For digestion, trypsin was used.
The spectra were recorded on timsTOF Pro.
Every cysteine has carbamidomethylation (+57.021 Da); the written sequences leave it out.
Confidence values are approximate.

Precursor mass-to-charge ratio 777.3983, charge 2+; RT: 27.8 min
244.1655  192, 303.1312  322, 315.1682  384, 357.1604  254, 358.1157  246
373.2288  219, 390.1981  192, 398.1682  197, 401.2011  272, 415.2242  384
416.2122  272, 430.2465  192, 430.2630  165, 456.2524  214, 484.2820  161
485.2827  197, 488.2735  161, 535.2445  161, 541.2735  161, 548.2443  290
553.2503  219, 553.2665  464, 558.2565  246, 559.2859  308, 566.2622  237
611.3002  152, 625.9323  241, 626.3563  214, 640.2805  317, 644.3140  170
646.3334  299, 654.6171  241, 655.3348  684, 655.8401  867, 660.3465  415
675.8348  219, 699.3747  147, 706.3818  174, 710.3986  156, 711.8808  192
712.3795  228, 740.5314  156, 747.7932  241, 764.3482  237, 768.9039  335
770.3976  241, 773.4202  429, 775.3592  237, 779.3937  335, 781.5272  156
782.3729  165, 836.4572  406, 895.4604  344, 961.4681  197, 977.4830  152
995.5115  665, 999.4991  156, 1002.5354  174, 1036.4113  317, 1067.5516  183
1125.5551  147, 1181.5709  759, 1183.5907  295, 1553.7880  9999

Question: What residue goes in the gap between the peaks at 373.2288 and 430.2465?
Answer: The spacing comes out at 57.0177. That corresponds to glycine (G), residue mass 57.0215.

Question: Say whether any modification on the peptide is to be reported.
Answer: None.

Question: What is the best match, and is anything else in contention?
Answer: MLKGETIEVYGEGK
ID confidence: confident, 99%
Alternative assignments: -

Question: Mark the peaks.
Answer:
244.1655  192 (?), 303.1312  322 (?), 315.1682  384 (y3-H2O), 357.1604  254 (?), 358.1157  246 (?)
373.2288  219 (b3), 390.1981  192 (y4), 398.1682  197 (?), 401.2011  272 (internal GETI), 415.2242  384 (?)
416.2122  272 (internal KGET), 430.2465  192 (b4), 430.2630  165 (?), 456.2524  214 (?), 484.2820  161 (?)
485.2827  197 (?), 488.2735  161 (?), 535.2445  161 (y5-H2O), 541.2735  161 (b5-H2O), 548.2443  290 (?)
553.2503  219 (?), 553.2665  464 (y5), 558.2565  246 (?), 559.2859  308 (b5), 566.2622  237 (?)
611.3002  152 (?), 625.9323  241 (?), 626.3563  214 (?), 640.2805  317 (?), 644.3140  170 (?)
646.3334  299 (y12-H2O++), 654.6171  241 (?), 655.3348  684 (y12++), 655.8401  867 (y12++ iso1), 660.3465  415 (b6)
675.8348  219 (b12++), 699.3747  147 (?), 706.3818  174 (?), 710.3986  156 (?), 711.8808  192 (y13++)
712.3795  228 (y13++ iso1), 740.5314  156 (?), 747.7932  241 (?), 764.3482  237 (y7-NH3), 768.9039  335 (?)
770.3976  241 (?), 773.4202  429 (b7), 775.3592  237 (?), 779.3937  335 (?), 781.5272  156 (?)
782.3729  165 (?), 836.4572  406 (?), 895.4604  344 (?), 961.4681  197 (?), 977.4830  152 (y9-H2O)
995.5115  665 (y9), 999.4991  156 (?), 1002.5354  174 (?), 1036.4113  317 (?), 1067.5516  183 (?)
1125.5551  147 (?), 1181.5709  759 (y11), 1183.5907  295 (?), 1553.7880  9999 (parent)